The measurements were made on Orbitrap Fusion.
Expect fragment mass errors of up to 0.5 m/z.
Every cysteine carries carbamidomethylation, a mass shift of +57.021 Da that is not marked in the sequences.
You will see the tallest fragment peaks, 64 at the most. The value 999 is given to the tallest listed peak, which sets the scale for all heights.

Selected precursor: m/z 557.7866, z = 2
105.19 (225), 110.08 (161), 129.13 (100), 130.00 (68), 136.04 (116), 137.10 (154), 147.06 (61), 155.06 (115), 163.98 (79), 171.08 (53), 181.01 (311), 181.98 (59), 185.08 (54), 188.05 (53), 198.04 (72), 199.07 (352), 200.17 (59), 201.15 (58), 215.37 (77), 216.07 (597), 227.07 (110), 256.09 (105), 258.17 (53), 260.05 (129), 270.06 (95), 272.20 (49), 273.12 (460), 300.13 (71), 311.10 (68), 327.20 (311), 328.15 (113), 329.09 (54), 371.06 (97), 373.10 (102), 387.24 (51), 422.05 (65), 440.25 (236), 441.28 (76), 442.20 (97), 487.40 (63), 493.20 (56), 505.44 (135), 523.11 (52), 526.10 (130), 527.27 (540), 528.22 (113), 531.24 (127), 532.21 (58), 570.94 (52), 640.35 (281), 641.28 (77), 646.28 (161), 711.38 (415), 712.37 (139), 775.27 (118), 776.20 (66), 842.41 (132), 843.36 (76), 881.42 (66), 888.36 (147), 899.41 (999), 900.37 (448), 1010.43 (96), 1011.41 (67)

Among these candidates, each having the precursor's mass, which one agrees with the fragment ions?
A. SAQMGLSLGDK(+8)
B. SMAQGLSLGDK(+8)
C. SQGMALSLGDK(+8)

C
How many b and y ions does each candidate match? 6 for A, 6 for B and 12 for C.

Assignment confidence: high, 99%
Labelled peaks:
137.10  y1-H2O+
155.06  y1+
188.05  a2+
198.04  b2-H2O+
199.07  b2-NH3+
216.07  b2+
256.09  b3-NH3+
270.06  y2+
273.12  b3+
327.20  y3+
387.24  b4-NH3+
440.25  y4+
441.28  y4+ M+1
505.44  y10-H2O++
527.27  y5+
528.22  y5+ M+1
640.35  y6+
641.28  y6+ M+1
711.38  y7+
712.37  y7+ M+1
842.41  y8+
843.36  y8+ M+1
881.42  y9-H2O+
899.41  y9+
900.37  y9+ M+1
1010.43  y10-NH3+
1011.41  y10-NH3+ M+1